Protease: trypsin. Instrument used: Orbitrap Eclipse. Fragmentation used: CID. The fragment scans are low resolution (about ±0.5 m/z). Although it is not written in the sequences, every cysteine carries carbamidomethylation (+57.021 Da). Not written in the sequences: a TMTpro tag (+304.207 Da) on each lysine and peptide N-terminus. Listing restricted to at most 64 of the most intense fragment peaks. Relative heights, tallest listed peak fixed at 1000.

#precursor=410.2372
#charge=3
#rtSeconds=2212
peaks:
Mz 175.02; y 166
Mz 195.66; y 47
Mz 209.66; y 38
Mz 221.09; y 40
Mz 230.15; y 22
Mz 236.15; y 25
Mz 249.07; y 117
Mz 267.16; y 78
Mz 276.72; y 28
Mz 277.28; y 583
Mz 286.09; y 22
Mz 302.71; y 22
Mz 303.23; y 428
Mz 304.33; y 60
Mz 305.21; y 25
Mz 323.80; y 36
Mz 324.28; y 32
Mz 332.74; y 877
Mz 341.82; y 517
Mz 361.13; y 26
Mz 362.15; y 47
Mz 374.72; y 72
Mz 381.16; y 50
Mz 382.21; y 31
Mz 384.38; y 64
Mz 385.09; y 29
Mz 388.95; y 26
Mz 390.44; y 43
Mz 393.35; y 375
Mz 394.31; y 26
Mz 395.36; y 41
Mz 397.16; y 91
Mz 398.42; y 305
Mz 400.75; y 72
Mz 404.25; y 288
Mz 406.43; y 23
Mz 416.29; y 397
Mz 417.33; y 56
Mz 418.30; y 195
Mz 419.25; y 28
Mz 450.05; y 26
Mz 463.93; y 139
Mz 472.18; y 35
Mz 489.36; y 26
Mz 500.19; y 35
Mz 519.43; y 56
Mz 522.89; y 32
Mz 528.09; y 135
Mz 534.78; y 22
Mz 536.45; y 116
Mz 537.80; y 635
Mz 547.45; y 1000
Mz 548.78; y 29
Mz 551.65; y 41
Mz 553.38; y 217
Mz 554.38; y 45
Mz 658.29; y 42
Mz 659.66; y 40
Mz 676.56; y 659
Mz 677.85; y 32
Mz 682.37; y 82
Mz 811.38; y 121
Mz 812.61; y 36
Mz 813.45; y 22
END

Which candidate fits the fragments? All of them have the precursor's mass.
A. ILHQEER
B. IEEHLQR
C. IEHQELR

B, that is, IEEHLQR.

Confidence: 0.99
Peak annotations:
m/z 547.45: b2
m/z 277.28: y4^2
m/z 341.82: y5^2
m/z 303.23: y2
m/z 416.29: y3
m/z 398.42: b4-H2O^2
m/z 404.25: precursor-H2O^3
m/z 553.38: y4
m/z 418.30: b1
m/z 175.02: y1
m/z 463.93: b5^2
m/z 528.09: b6^2
m/z 811.38: y6
m/z 397.16: y6-H2O^2
m/z 682.37: y5
m/z 417.33: y3 isotope
m/z 554.38: y4 isotope
m/z 419.25: b1 isotope